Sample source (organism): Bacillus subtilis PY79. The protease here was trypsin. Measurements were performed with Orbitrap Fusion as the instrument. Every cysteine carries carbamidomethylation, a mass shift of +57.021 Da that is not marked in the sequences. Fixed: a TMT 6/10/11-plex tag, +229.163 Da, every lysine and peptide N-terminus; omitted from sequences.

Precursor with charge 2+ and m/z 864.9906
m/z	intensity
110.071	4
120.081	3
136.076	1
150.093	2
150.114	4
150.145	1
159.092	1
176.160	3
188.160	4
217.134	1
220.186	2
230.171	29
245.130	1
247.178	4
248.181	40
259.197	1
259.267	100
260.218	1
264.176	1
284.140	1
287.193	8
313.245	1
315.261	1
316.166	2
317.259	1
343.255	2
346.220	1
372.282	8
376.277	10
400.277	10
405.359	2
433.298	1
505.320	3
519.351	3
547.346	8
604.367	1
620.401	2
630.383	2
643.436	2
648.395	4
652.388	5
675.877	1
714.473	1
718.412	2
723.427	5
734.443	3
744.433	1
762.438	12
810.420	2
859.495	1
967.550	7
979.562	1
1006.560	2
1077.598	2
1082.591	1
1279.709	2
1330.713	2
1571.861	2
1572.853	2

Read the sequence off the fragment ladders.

Taking the precursor at m/z 864.9906 with its charge of 2+, we get a neutral mass of 1727.967 Da.

y series, reading in from the C-terminus, initial value water plus a proton (19.018):
y1 376.277: +357.259 = K(+229.16)
y2 505.320: +129.043 = E
y3 652.388: +147.068 = F
y4 723.427: +71.039 = A
y6 967.550: +244.123 = possibly F + P, or L/I + M (order not shown)
Last y -> MH+ (whole peptide): 761.42 = a stretch of undetermined residues

b ions, from the N-terminus, starting at a proton (1.007):
b1 287.193: +286.186 = G with the terminal +229.16
b2 400.277: +113.084 = L/I
b3 547.346: +147.069 = F
b4 648.395: +101.049 = T
b5 762.438: +114.043 = N
b6 859.495: +97.057 = P
b7 1006.560: +147.065 = F
b8 1077.598: +71.038 = A
Last b ion to whole peptide (MH+, less water): 633.37 = a stretch of undetermined residues

For the matched peptide, GIFTNPFAFEK, the calculated mass is 1727.965 Da. The mass differences alone cannot distinguish L from I.

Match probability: 99%
Identified fragments:
m/z 376.277: y1
m/z 505.320: y2
m/z 652.388: y3
m/z 723.427: y4
m/z 967.550: y6
m/z 287.193: b1
m/z 400.277: b2
m/z 547.346: b3
m/z 648.395: b4
m/z 762.438: b5
m/z 859.495: b6
m/z 1006.560: b7
m/z 1077.598: b8
m/z 630.383: b4-H2O
m/z 744.433: b5-H2O
m/z 259.197: a1
m/z 372.282: a2
m/z 519.351: a3
m/z 620.401: a4
m/z 734.443: a5
m/z 316.166: int PFA
m/z 120.081: immonium F
m/z 230.171: cleaved tag